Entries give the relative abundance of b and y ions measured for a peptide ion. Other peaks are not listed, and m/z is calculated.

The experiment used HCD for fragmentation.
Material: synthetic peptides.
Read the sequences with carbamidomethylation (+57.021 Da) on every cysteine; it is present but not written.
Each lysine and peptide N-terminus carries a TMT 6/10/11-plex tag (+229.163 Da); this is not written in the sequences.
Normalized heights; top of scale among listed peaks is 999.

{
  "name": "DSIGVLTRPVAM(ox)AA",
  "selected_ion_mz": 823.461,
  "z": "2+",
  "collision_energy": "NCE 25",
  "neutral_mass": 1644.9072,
  "mzs": [308.127, 345.197, 379.165, 432.229, 536.322, 545.313, 575.286, 602.335, 634.382, 669.901, 701.403, 731.387, 743.418, 778.937, 832.435, 915.535, 945.519, 1071.636, 1101.609, 1214.693, 1301.725],
  "intensities": [100, 999, 80, 450, 400, 609, 300, 240, 120, 90, 500, 120, 310, 440, 170, 130, 190, 120, 250, 80, 170],
  "assignment": ["y3", "b1", "y4", "b2", "b8^2+", "b3", "y6", "b4", "b10^2+", "b11^2+", "b5", "y7", "b12^2+", "b13^2+", "y8", "b7", "y9", "b8", "y11", "y12", "y13"]
}

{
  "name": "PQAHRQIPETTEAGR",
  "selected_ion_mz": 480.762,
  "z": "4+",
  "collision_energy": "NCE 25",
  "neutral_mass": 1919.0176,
  "mzs": [175.119, 232.140, 267.138, 303.178, 316.517, 317.661, 354.212, 386.563, 429.577, 430.709, 432.220, 463.260, 474.272, 530.814, 533.268, 539.956, 629.331, 634.315, 643.862, 694.386, 744.910, 763.358, 809.431, 860.411],
  "intensities": [60, 150, 190, 549, 50, 80, 360, 110, 649, 170, 759, 460, 180, 999, 689, 90, 60, 450, 979, 430, 120, 90, 40, 110],
  "assignment": ["y1", "y2", "y5^2+", "y3", "b6^3+", "y6^2+", "b7^3+", "b8^3+", "b9^3+", "y8^2+", "y4", "b10^3+", "b6^2+", "b7^2+", "y5", "b12^3+", "y11^2+", "y6", "b9^2+", "b10^2+", "b11^2+", "y7", "b12^2+", "y8"]
}

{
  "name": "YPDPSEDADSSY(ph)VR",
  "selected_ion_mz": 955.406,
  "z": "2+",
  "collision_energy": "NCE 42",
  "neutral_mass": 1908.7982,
  "mzs": [175.119, 274.187, 393.234, 490.286, 604.249, 605.313, 653.253, 691.281, 702.366, 789.398, 806.308, 877.345, 918.441, 992.372, 1033.468, 1121.415, 1219.532, 1305.500, 1517.579],
  "intensities": [609, 100, 999, 50, 70, 909, 10, 899, 10, 30, 70, 360, 30, 80, 60, 20, 30, 260, 20],
  "assignment": ["y1", "y2", "b1", "b2", "y4", "b3", "y11^2+", "y5", "b4", "b5", "y6", "y7", "b6", "y8", "b7", "y9", "b9", "y11", "y13"]
}

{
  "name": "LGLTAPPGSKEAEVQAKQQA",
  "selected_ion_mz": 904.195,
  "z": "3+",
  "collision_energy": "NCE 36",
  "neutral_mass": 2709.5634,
  "mzs": [343.254, 400.276, 513.360, 614.407, 685.445, 690.934, 703.430, 755.456, 774.467, 782.497, 790.974, 844.491, 855.496, 888.007, 902.526, 905.030, 916.518, 965.044, 969.059, 1001.594, 1004.578, 1013.570, 1049.089, 1099.613, 1130.637, 1156.155, 1184.665, 1201.674, 1330.716],
  "intensities": [350, 340, 400, 709, 799, 80, 180, 190, 200, 50, 80, 70, 310, 40, 160, 130, 60, 230, 180, 180, 150, 999, 150, 90, 90, 30, 130, 120, 60],
  "assignment": ["b1", "b2", "b3", "b4", "b5", "b10^2+", "y4", "b11^2+", "y5", "b6", "b12^2+", "y11^2+", "b13^2+", "y12^2+", "y6", "b14^2+", "y13^2+", "y14^2+", "b15^2+", "y7", "b16^2+", "y15^2+", "y16^2+", "y17^2+", "y8", "y18^2+", "y19^2+", "y9", "y10"]
}

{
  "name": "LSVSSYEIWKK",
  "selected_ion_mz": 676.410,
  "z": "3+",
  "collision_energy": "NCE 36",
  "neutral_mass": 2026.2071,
  "mzs": [343.254, 367.270, 376.276, 430.286, 460.310, 516.852, 529.355, 581.373, 616.387, 662.905, 703.419, 706.421, 733.534, 749.937, 799.471, 826.477, 842.987, 866.482, 919.613, 995.525, 1032.697, 1108.609, 1161.740, 1294.688, 1324.803, 1411.835, 1498.867, 1597.935, 1684.967],
  "intensities": [739, 150, 809, 500, 460, 679, 360, 160, 260, 170, 380, 180, 430, 500, 260, 330, 999, 270, 559, 859, 230, 370, 150, 100, 80, 60, 120, 20, 20],
  "assignment": ["b1", "y2^2+", "y1", "b2", "y3^2+", "y4^2+", "b3", "y5^2+", "b4", "y6^2+", "b5", "y7^2+", "y2", "y8^2+", "y9^2+", "b10^2+", "y10^2+", "b6", "y3", "b7", "y4", "b8", "y5", "b9", "y6", "y7", "y8", "y9", "y10"]
}

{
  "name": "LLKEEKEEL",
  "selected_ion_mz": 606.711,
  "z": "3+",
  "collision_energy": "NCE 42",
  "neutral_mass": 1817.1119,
  "mzs": [132.102, 343.254, 407.302, 456.338, 471.823, 536.344, 681.898, 738.440, 747.445, 813.596, 876.488, 942.639, 1005.530, 1071.681],
  "intensities": [70, 999, 160, 470, 230, 340, 310, 430, 300, 30, 210, 40, 230, 50],
  "assignment": ["y1", "b1", "b3^2+", "b2", "b4^2+", "b5^2+", "y7^2+", "y8^2+", "y4", "b3", "y5", "b4", "y6", "b5"]
}

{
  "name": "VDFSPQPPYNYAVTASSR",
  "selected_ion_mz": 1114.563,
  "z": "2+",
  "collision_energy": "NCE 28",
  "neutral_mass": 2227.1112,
  "mzs": [175.119, 329.239, 349.183, 420.220, 444.266, 521.268, 591.334, 663.328, 678.366, 691.373, 903.477, 968.480, 1000.530, 1228.596, 1325.648, 1374.689, 1550.760, 1637.792, 1784.860],
  "intensities": [50, 270, 50, 60, 909, 170, 360, 140, 979, 80, 999, 60, 60, 120, 829, 60, 569, 130, 90],
  "assignment": ["y1", "b1", "y3", "y4", "b2", "y5", "b3", "y12^2+", "b4", "y7", "b6", "y9", "b7", "y11", "y12", "b10", "y14", "y15", "y16"]
}

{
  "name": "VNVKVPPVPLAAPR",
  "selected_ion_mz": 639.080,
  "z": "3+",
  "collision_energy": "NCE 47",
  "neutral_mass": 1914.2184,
  "mzs": [175.119, 272.172, 312.695, 329.239, 343.209, 414.246, 443.282, 450.308, 459.282, 499.842, 527.330, 542.350, 548.368, 596.895, 624.383, 646.429, 723.451, 820.504, 899.608, 917.557, 998.676, 1016.625],
  "intensities": [330, 270, 50, 320, 80, 160, 490, 999, 10, 709, 70, 230, 110, 20, 350, 140, 30, 140, 80, 380, 30, 40],
  "assignment": ["y1", "y2", "y6^2+", "b1", "y3", "y4", "b2", "b4^2+", "y9^2+", "b5^2+", "y5", "b3", "b6^2+", "b7^2+", "y6", "b8^2+", "y7", "y8", "b4", "y9", "b5", "y10"]
}